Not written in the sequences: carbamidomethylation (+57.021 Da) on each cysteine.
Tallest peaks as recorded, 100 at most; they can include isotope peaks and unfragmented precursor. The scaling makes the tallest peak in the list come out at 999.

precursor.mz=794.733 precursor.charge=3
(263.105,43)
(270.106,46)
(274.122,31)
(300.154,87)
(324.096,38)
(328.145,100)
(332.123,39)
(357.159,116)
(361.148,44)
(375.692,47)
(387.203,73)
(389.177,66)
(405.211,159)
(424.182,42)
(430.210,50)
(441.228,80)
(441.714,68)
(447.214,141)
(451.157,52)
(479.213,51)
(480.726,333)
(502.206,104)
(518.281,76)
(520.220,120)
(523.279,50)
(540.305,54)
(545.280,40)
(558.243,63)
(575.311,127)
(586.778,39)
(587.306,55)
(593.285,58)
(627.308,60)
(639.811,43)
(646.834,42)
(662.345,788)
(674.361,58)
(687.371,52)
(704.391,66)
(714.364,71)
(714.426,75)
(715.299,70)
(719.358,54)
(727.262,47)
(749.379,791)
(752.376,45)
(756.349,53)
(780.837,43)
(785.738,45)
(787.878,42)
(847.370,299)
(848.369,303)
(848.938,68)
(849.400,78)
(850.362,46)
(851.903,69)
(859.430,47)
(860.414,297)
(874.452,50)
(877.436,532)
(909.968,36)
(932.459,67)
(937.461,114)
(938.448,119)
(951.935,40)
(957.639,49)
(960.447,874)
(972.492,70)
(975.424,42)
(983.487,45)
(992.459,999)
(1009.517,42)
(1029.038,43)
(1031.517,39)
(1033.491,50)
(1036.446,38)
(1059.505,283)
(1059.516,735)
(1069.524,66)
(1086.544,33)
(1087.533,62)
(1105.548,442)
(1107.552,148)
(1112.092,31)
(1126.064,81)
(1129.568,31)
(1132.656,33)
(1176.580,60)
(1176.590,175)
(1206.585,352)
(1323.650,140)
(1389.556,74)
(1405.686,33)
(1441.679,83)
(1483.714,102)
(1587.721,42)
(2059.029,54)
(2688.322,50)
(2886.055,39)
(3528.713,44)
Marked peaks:
405.211	y3 +TER
575.311	y5 +GI
662.345	y6 +S
749.379	y7 +S
877.436	y8 +Q
992.459	y9 +D
1105.548	y10 +L
1176.590	y11 +A
1323.650	y12 +F
357.159	b3 +CPV
520.220	b4 +Y
847.370	b7 +PTE
960.447	b8 +L
1059.516	b9 +V
1206.585	b10 +F
859.430	y8-H2O
860.414	y8-NH3
1087.533	y10-H2O
1405.686	y13-NH3
874.452	y16-H2O++
502.206	b4-H2O
932.459	a8
1031.517	a9
300.154	internal-ALD
540.305	internal-PTELV
687.371	internal-PTELVF
848.369	b7 13C
Proposed peptide: CPVYPTELVFALDQSSGITER - 90%
Formula: C105H164N26O35S | Explained intensity: 62% | Cleavages seen: 13 of 20 | Protein match: Collagen alpha-5(VI) chain (Col6a5, A6H584) | Species: Mus musculus

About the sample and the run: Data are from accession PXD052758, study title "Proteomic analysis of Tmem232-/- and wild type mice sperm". The sample analysed here came from Mus musculus. Conditions of this sample: material: sperm from caudal epididymis; time: 8 weeks old; multiplexed genotypes: Tmem232 knockout and wild type. The enzyme used for digestion was trypsin. Run on timsTOF Pro. Note that fragments of known charge are reported as if singly charged.